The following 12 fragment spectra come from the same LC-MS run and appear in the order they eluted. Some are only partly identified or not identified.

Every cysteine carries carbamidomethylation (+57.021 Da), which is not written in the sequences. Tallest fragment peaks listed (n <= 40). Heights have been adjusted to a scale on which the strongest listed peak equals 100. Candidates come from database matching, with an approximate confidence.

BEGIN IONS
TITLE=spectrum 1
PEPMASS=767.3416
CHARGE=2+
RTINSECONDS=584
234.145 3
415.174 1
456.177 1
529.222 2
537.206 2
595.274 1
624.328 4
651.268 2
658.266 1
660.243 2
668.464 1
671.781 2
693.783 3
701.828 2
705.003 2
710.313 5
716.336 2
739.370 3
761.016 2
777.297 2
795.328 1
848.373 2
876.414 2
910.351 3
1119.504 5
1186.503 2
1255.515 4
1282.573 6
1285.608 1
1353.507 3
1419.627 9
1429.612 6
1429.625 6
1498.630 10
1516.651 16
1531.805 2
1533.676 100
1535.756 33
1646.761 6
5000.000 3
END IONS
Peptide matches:
1) NHYNEHDYLNSK, probability 99%
Theoretical neutral mass: 1532.6644 Da
Precursor error: +2.8 ppm
Bonds covered: 10 of 11
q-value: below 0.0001
Marked peaks: [(234.145, "y2"), (415.174, "b3"), (529.222, "b4"), (537.206, "b8 2+"), (624.328, "y5"), (658.266, "b5"), (710.313, "y11 2+"), (739.370, "y6"), (777.297, "b6-H2O"), (795.328, "b6"), (876.414, "y7"), (910.351, "b7"), (1119.504, "y9"), (1186.503, "b9"), (1282.573, "y10"), (1419.627, "y11"), (1533.676, "prec")]

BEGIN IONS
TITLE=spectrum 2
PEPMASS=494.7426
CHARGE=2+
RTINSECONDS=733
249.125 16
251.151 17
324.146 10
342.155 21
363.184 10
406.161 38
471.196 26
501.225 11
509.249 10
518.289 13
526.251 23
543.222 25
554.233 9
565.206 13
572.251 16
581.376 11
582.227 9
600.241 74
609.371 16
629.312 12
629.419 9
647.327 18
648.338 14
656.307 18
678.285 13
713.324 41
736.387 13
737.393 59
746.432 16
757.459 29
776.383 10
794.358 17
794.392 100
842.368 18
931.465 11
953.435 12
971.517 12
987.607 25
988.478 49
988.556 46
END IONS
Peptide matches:
1) GHFEELEK, probability 99%
Theoretical neutral mass: 987.4662 Da
Precursor error: +4.5 ppm
Bonds covered: 6 of 7
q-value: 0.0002
Marked peaks: [(324.146, "b3-H2O"), (342.155, "b3"), (406.161, "int. FEE"), (471.196, "b4"), (543.222, "int. HFEE"), (582.227, "b5-H2O"), (600.241, "b5"), (629.312, "y5-H2O"), (647.327, "y5"), (713.324, "b6"), (776.383, "y6-H2O"), (794.392, "y6"), (842.368, "b7"), (988.478, "prec")]

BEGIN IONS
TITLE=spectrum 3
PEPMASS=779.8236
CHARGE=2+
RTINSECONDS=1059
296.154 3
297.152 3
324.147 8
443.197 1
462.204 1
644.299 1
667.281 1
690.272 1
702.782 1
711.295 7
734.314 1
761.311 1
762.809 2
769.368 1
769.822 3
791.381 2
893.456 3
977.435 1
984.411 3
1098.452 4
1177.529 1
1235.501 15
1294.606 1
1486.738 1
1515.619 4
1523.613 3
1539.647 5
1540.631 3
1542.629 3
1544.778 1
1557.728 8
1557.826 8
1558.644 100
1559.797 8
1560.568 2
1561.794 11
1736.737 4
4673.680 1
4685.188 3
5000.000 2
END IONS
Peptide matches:
1) HWHNDCFVCQR, probability 99%
Theoretical neutral mass: 1557.6354 Da
Precursor error: -1.8 ppm
Bonds covered: 5 of 10
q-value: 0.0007
Marked peaks: [(296.154, "a2"), (324.147, "b2"), (443.197, "b3-H2O"), (690.272, "b5"), (702.782, "y10-NH3 2+"), (711.295, "y10 2+"), (984.411, "y7"), (1098.452, "y8"), (1235.501, "y9"), (1558.644, "prec")]

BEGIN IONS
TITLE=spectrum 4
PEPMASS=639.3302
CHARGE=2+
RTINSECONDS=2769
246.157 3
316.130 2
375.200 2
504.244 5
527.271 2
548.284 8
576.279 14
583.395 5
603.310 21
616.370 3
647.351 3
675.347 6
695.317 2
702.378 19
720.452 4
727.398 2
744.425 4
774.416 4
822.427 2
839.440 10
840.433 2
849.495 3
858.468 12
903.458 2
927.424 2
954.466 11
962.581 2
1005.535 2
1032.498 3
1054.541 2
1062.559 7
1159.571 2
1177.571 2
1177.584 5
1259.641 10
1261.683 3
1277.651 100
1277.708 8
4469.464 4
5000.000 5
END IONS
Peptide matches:
1) [-17.0265]-QIVDHVVEEAR, probability 99%
Theoretical neutral mass: 1276.6412 Da
Precursor error: +3.7 ppm
Bonds covered: 8 of 10
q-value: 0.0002
Marked peaks: [(246.157, "y2"), (375.200, "y3"), (504.244, "y4"), (527.271, "y9 2+"), (548.284, "a5"), (576.279, "b5"), (603.310, "y5"), (647.351, "a6"), (675.347, "b6"), (702.378, "y6"), (774.416, "b7"), (839.440, "y7"), (903.458, "b8"), (954.466, "y8"), (1032.498, "b9"), (1277.651, "prec")]

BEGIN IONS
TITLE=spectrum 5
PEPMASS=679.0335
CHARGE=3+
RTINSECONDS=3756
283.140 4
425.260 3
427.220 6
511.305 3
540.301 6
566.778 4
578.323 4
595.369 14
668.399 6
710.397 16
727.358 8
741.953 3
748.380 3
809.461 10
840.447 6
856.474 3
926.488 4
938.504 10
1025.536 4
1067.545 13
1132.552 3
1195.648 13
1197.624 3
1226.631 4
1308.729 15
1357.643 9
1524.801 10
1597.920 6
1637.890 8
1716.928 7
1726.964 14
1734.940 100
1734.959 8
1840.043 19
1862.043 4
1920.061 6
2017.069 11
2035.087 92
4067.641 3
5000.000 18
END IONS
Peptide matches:
1) DGKPITDIKEEVDGLIHR, probability 99%
Theoretical neutral mass: 2034.0746 Da
Precursor error: +2.0 ppm
Bonds covered: 12 of 17
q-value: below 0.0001
Marked peaks: [(283.140, "b3-H2O"), (425.260, "y3"), (427.220, "int. PITD"), (540.301, "int. PITDI"), (595.369, "y5"), (668.399, "int. PITDIK"), (710.397, "y6"), (727.358, "b7"), (809.461, "y7"), (840.447, "b8"), (938.504, "y8"), (1067.545, "y9"), (1195.648, "y10"), (1226.631, "b11"), (1308.729, "y11"), (1524.801, "y13"), (1637.890, "y14"), (1716.928, "y15-H2O"), (1734.940, "y15"), (1920.061, "y17"), (2035.087, "prec")]

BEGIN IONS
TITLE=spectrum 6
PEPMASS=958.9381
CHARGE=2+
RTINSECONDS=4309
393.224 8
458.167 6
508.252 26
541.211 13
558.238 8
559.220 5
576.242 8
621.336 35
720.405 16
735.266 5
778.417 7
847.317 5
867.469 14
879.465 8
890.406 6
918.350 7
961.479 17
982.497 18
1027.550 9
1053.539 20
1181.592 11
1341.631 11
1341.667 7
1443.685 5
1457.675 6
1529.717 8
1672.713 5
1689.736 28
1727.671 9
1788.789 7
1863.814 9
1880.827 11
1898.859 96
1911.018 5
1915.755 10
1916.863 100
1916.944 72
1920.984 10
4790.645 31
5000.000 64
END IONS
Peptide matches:
1) QVCSTCNADFVLEFAR, probability 85%
2) none of these, probability 15%
Theoretical neutral mass: 1915.8557 Da
Precursor error: +3.1 ppm
Bonds covered: 6 of 15
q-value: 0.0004
Protein: Peptidase metallopeptidase domain-containing protein (XAT740_LOCUS12012, A0A814F9K2)
Marked peaks: [(393.224, "y3"), (458.167, "b4-NH3"), (558.238, "b5-H2O"), (559.220, "b5-NH3"), (576.242, "b5"), (1181.592, "y10"), (1341.631, "y11"), (1529.717, "y13"), (1672.713, "y14-NH3"), (1689.736, "y14"), (1788.789, "y15"), (1916.863, "prec")]

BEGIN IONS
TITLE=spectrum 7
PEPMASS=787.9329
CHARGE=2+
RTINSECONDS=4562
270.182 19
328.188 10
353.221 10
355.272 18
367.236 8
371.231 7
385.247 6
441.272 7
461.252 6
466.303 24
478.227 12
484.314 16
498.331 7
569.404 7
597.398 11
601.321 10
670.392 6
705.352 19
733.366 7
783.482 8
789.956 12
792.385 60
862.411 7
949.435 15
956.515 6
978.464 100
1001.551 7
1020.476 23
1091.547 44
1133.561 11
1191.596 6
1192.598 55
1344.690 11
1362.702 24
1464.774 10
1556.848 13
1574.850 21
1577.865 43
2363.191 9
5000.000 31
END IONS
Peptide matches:
1) IVGLTIWSNLSSER, probability 99%
Theoretical neutral mass: 1573.8464 Da
Precursor error: +3.1 ppm
Bonds covered: 8 of 13
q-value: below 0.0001
Protein: RNA helicase aquarius (XAT740_LOCUS9333, A0A814BIB0)
Marked peaks: [(270.182, "b3"), (371.231, "int. VGLT"), (385.247, "int. GLTI"), (466.303, "b5-H2O"), (478.227, "y4"), (484.314, "b5"), (569.404, "a6"), (597.398, "b6"), (705.352, "y6"), (783.482, "b7"), (792.385, "y7"), (978.464, "y8"), (1091.547, "y9"), (1192.598, "y10"), (1344.690, "y12-H2O"), (1362.702, "y12"), (1574.850, "prec")]
Another precursor seems to contribute: LVDLLASEADIVCR (2+, m/z 787.42): b3 328.188, b4 441.272, y6 733.366, y7 862.411, y9 1020.476, y10 1133.561

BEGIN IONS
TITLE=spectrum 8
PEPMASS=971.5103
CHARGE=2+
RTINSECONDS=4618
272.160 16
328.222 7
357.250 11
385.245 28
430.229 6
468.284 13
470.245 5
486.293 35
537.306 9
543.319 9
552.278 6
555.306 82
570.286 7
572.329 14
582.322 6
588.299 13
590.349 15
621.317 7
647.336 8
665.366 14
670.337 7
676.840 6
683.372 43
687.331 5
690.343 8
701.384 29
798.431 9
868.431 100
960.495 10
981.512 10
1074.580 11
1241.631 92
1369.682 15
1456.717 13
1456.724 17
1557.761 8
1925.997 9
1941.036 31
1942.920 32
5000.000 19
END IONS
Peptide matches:
1) SALITSQPYLPTDPWPR, probability 50%
2) SALLTSQPYLPTDPWPR, probability 50%
Marked peaks under the best match: [(272.160, "b3"), (328.222, "int. LIT"), (357.250, "a4"), (385.245, "b4"), (430.229, "int. ITSQ"), (468.284, "b5-H2O"), (486.293, "b5"), (555.306, "y4"), (621.317, "y10 2+"), (670.337, "y5"), (676.840, "y11-NH3 2+"), (683.372, "b7-H2O"), (687.331, "int. PYLPTD"), (701.384, "b7"), (798.431, "b8"), (868.431, "y7"), (981.512, "y8"), (1074.580, "b10"), (1241.631, "y10"), (1369.682, "y11"), (1456.724, "y12"), (1557.761, "y13")]

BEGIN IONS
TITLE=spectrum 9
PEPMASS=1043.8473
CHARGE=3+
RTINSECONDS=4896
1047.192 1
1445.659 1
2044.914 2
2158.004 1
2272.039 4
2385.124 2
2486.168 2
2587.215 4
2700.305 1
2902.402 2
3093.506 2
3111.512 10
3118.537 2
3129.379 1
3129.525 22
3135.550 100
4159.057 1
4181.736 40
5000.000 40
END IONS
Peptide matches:
1) INTTLTTLNFCDNRIGDEGAQHIADALR, probability 90%
Theoretical neutral mass: 3128.5309 Da
Precursor error: -3.5 ppm
Bonds covered: 7 of 27
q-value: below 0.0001
Marked peaks: [(2158.004, "y19"), (2272.039, "y20"), (2385.124, "y21"), (2486.168, "y22"), (2587.215, "y23"), (2700.305, "y24"), (2902.402, "y26"), (3129.525, "prec")]

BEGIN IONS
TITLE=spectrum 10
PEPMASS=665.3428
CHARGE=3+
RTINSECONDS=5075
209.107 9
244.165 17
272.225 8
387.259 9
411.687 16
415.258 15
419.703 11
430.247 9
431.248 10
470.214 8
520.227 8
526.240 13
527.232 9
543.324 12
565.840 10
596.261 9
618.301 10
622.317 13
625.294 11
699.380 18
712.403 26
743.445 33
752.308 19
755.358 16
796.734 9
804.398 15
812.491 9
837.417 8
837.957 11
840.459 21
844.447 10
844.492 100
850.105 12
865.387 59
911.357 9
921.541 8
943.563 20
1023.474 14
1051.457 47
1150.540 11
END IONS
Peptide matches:
1) LPEHCVEWVTSILWPK, probability 90%
Theoretical neutral mass: 1993.0132 Da
Precursor error: -3.3 ppm
Bonds covered: 7 of 15
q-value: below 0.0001
Marked peaks: [(244.165, "y2"), (415.258, "int. TSIL"), (430.247, "y3"), (526.240, "b8 2+"), (543.324, "y4"), (743.445, "y6"), (752.308, "int. PEHCVE"), (844.492, "y7"), (865.387, "b7"), (943.563, "y8"), (1023.474, "a8"), (1051.457, "b8"), (1150.540, "b9")]

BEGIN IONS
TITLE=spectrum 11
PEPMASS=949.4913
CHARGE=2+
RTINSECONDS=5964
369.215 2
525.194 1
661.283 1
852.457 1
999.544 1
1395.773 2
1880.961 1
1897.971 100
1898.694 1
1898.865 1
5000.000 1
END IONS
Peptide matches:
1) [+42.0106]-AVVGLDMGNFSSYIGVAR, probability 60%
2) none of these, probability 40%
Marked peaks: [(369.215, "b4"), (852.457, "y8"), (999.544, "y9")]

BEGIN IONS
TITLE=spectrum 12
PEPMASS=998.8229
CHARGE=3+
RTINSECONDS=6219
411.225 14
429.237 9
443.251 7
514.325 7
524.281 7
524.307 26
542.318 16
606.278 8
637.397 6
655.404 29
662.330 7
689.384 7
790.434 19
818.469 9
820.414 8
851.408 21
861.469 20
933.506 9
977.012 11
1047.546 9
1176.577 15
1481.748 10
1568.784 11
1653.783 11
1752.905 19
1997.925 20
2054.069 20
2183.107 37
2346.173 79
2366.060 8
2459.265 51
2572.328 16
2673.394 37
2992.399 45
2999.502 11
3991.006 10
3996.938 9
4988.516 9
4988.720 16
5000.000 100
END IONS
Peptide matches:
1) AYEELCTFVSSLGTIFEWATNDLSLK, probability 90%
Theoretical neutral mass: 2993.4368 Da
Precursor error: +3.3 ppm
Bonds covered: 7 of 25
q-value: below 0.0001
Marked peaks: [(524.281, "y9 2+"), (606.278, "b5"), (662.330, "y11 2+"), (689.384, "y6"), (790.434, "y7"), (861.469, "y8"), (1047.546, "y9"), (1176.577, "y10"), (1653.783, "b15-H2O")]

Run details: The sample analysed here came from Adineta vaga. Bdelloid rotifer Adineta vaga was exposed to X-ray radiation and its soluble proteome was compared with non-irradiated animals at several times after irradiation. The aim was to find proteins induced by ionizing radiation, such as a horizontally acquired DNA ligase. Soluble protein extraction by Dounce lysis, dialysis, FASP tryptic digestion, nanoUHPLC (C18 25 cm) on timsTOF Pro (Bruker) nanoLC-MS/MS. The sample: material: whole animal soluble protein extract. Enzyme: trypsin. Measured on timsTOF Pro.